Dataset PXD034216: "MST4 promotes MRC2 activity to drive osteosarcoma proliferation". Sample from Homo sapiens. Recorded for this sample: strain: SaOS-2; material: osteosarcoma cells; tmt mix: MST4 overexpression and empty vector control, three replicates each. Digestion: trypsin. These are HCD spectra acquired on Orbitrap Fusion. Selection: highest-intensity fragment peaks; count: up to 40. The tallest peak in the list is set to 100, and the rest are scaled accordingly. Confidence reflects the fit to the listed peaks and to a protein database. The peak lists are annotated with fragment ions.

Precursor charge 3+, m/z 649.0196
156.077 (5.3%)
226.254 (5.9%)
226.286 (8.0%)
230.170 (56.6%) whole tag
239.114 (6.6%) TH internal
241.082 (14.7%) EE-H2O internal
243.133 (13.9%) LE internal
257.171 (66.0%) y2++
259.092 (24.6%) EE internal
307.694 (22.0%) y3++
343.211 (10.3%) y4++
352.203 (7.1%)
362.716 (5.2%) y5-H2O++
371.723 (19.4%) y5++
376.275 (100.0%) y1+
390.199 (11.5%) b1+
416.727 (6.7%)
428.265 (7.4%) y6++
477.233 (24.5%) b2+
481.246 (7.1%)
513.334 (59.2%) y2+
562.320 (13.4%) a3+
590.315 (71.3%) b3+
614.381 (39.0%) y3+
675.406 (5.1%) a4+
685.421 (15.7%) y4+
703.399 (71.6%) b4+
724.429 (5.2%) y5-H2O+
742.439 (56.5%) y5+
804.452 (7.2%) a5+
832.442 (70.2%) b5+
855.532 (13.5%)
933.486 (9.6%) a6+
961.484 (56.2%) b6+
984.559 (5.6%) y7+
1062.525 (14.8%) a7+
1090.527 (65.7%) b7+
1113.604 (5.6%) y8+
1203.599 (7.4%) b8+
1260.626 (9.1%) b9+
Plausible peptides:
  [TMT6plex]-C[Carbamidomethyl]SLLEEELGATHK[TMT6plex] (firm)
PTMs: a TMT 6/10/11-plex tag on the N-terminus, carbamidomethylation on C1 and a TMT 6/10/11-plex tag on K13
Error: -1.1 ppm
Intensity explained: 95%
Backbone bonds with an ion: 12 of 12
Protein's organism: Homo sapiens
Order taken from the database: none